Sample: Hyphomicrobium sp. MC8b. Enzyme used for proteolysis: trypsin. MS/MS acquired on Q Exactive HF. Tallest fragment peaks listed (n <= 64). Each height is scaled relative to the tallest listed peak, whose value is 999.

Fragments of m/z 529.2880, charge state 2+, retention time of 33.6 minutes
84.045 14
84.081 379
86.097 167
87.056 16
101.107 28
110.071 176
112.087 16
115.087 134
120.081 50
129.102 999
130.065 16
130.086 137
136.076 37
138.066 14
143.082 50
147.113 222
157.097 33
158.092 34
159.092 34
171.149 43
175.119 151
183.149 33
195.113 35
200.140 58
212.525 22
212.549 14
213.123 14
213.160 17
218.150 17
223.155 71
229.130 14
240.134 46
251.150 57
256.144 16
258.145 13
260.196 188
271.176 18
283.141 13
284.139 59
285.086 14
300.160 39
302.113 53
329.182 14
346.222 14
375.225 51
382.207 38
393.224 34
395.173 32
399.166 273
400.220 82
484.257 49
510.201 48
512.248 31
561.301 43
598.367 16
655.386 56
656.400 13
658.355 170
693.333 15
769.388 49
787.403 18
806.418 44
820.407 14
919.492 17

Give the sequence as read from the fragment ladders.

A precursor at m/z 529.2880 with charge 2+ means a neutral mass of 1056.561 Da.

y ions read from the C-terminal end; the starting point is water plus a proton (19.018):
y1 147.113: +128.095 = K
y2 260.196: +113.083 = L/I
y3 375.225: +115.029 = D
y4 561.301: +186.076 = W
y5 658.355: +97.054 = P
y6 787.403: +129.048 = E
Remainder from the last y ion to MH+: 270.17 = a gap, not read here

b series, reading in from the N-terminus, initial value a proton (1.007):
b2 143.082: +142.075 = maybe A + A
b3 271.176: +128.094 = K
b4 400.220: +129.044 = E

These steps get as far as (142.075 Da)KEPWDLK, leaving the gaps open. L is written for L/I.

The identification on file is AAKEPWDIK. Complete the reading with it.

142.075 Da is AA, whose residues add up to 142.074.
The whole peptide comes to 1056.560 Da, against 1056.561 measured.

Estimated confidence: 0.99
Labelled peaks:
84.045 → immonium E-H2O
84.081 → immonium K-NH3
86.097 → immonium L/I
101.107 → immonium K
115.087 → a2+
129.102 → y1-H2O+
130.086 → y1-NH3+
143.082 → b2+
147.113 → y1+
159.092 → immonium W
240.134 → b5-H2O++
260.196 → y2+
271.176 → b3+
329.182 → int(AKE)
375.225 → y3+
382.207 → b4-H2O+
399.166 → int(PWD)
400.220 → b4+
512.248 → int(PWDI)
561.301 → y4+
658.355 → y5+
769.388 → y6-H2O+
787.403 → y6+